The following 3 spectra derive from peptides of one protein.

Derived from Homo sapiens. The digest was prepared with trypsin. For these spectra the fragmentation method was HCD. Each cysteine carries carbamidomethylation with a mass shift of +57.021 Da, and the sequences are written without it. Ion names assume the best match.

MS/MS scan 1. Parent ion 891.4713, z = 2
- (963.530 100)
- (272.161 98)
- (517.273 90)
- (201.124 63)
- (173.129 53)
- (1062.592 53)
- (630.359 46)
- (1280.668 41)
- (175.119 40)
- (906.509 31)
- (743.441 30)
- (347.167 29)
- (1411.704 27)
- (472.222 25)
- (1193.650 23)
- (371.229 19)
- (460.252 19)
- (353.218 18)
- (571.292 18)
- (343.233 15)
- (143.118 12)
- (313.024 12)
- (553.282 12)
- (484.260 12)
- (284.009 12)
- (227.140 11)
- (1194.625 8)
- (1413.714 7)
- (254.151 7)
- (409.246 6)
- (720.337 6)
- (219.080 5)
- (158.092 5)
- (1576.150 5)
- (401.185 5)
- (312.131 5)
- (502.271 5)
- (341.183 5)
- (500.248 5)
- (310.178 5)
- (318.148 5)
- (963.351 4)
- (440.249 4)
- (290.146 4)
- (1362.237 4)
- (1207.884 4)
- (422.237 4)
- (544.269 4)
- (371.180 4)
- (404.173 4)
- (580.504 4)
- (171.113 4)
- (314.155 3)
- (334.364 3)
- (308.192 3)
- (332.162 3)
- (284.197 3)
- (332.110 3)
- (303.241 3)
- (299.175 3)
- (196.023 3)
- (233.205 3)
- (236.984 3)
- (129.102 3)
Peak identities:
143.118 internal-AV-CO
158.092 y1-NH3
171.113 internal-AV
173.129 a2
175.119 y1
201.124 b2
219.080 internal-MS
254.151 b3-H2O
272.161 b3
284.197 internal-LAV
290.146 y2
318.148 internal-VMS
343.233 a4
347.167 y3
353.218 b4-H2O
371.229 b4
460.252 y4
484.260 b5-H2O
500.248 y5-NH3
502.271 b5
517.273 y5
571.292 b6-H2O
630.359 y6
720.337 b7
743.441 y7
906.509 y8
963.530 y9
1062.592 y10
1280.668 y12
1411.704 y13
Proposed peptides:
  SLAVMSMVGYILGLGDR	0.99

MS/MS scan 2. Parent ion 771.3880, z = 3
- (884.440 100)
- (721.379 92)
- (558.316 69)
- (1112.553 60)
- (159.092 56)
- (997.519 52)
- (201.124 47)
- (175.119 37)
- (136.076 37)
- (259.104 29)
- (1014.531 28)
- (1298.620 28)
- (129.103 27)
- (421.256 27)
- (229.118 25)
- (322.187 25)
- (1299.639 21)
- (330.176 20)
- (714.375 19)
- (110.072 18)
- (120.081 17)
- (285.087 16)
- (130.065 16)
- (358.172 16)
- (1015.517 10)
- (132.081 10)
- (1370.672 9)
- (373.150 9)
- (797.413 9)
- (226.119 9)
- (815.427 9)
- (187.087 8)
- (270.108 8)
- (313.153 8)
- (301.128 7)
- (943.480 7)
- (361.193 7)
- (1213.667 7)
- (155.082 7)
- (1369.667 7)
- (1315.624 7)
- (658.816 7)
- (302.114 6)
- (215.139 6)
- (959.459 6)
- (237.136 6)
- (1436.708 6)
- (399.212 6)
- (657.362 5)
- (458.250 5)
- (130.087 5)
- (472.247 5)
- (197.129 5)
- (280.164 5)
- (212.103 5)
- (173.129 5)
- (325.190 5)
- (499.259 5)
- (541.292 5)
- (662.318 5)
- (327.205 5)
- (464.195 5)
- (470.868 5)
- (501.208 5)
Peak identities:
110.072 immonium H
120.081 immonium F
136.076 immonium Y
159.092 immonium W
175.119 y1
197.129 internal-LT-H2O
201.124 internal-DL-CO
215.139 internal-LT
229.118 internal-DL
237.136 internal-HV
259.104 b3
301.128 internal-YH
302.114 internal-WD
322.187 y2
330.176 a4
358.172 b4
361.193 y5++
373.150 internal-AWD
399.212 b8-H2O++
421.256 y3
464.195 internal-YYH
472.247 b9++
499.259 y7++
501.208 internal-QAWD
541.292 y4-NH3
558.316 y4
714.375 b7
721.379 y5
797.413 b8-H2O
815.427 b8
884.440 y6
943.480 b9
997.519 y7
1014.531 b10
1112.553 y8
1298.620 y9
1315.624 b12
1369.667 y10
1370.672 y10 iso1
Proposed peptides:
  SGNVKDLTQAWDLYYHVFR	0.99

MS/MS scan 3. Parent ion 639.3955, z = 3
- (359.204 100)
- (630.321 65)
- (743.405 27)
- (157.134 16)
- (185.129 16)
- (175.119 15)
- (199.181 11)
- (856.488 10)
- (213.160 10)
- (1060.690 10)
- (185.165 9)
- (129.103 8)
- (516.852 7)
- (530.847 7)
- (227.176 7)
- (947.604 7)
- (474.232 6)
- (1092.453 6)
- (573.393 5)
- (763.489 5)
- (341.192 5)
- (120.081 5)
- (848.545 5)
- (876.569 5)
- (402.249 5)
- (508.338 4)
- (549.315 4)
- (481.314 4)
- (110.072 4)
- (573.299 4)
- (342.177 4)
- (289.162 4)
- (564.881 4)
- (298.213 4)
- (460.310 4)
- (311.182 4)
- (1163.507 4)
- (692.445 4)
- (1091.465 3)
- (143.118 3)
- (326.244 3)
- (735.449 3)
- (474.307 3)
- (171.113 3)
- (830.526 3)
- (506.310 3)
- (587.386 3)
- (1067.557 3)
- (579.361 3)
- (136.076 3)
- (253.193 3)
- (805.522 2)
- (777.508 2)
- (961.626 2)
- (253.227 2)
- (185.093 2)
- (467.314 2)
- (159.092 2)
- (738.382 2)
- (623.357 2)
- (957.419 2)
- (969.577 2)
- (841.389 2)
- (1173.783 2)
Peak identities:
110.072 immonium H
143.118 internal-LG-CO
157.134 a2
171.113 internal-LG
175.119 y1
185.093 internal-PS
185.129 b2
185.165 internal-LV-CO
199.181 internal-LL-CO
213.160 internal-LV
227.176 internal-LL
298.213 b3
326.244 internal-LVL
341.192 y3-H2O
342.177 y3-NH3
359.204 y3
474.232 y4
474.307 b9++
506.310 b5
530.847 b10++
573.299 y5
587.386 b11++
630.321 y6
735.449 b7
743.405 y7
830.526 b8-H2O
848.545 b8
856.488 y8
947.604 b9
969.577 y9
1060.690 b10
1173.783 b11
Proposed peptides:
  LALAHKTLVLLLGVDPSR	0.99

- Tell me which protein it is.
  Serine/threonine-protein kinase mTOR (MTOR, P42345).